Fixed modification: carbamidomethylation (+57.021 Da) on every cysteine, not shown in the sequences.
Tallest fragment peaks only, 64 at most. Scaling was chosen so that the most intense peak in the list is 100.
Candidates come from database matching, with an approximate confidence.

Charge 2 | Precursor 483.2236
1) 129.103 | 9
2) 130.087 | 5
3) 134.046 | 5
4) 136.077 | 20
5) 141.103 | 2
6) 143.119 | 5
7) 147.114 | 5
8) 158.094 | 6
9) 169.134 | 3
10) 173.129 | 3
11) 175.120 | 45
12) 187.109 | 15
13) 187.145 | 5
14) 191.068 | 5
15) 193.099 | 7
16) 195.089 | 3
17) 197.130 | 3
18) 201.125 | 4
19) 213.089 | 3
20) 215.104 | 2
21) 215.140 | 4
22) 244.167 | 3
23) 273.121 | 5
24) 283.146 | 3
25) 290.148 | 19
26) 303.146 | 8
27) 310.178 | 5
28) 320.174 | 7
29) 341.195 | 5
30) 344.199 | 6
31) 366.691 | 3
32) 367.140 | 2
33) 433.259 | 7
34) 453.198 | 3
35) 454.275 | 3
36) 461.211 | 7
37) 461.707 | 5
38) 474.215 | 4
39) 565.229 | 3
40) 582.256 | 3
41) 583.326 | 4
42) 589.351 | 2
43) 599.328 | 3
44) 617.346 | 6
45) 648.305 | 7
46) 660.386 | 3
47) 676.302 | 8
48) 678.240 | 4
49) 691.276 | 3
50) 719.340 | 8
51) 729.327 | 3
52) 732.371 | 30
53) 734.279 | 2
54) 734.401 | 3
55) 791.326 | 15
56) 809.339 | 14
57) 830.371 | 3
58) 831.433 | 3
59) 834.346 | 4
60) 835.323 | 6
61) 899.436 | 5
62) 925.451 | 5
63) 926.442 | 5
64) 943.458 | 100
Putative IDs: unassigned

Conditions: The sample material stems from Homo sapiens. Recorded for this sample: material: lens fiber cells; extract: urea-insoluble fraction. Cleavage enzyme: trypsin. MS instrument: Q Exactive | fragmentation: HCD.